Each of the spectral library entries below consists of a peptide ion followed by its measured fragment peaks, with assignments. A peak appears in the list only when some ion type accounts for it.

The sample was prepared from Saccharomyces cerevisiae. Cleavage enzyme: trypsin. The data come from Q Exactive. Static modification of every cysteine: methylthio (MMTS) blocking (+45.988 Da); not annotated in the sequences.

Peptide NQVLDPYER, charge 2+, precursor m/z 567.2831
(84.045 18) immonium E-H2O
(86.097 71) immonium L/I
(87.056 19) a1
(88.040 14) immonium D
(101.071 19) immonium Q
(102.055 7) immonium E
(136.076 22) immonium Y
(175.119 23) y1
(225.102 5) b2-H2O
(226.082 22) b2-NH3
(243.108 43) b2
(325.150 12) b3-NH3
(342.177 16) b3
(564.276 100) y4
(679.305 14) y5
(792.381 21) y6
(891.453 25) y7
Posterior probability: 0.99

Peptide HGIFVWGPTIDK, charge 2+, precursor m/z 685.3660
(110.071 100) immonium H
(120.081 47) immonium F
(129.102 51) y1-H2O
(130.086 21) y1-NH3
(147.113 34) y1
(171.112 7) int GI
(187.144 24) int TI-CO
(195.087 64) b2
(215.138 9) int TI
(262.139 22) y2
(290.159 25) b3-H2O
(308.171 26) b3
(318.180 7) int GIF
(455.239 17) b4
(554.307 9) b5
(573.322 23) y5
(630.340 19) y6
(797.403 8) b7
(816.420 26) y7
(977.489 16) b9-H2O
(1062.552 22) y9
(1175.636 6) y10
(1232.654 17) y11
Posterior probability: 0.99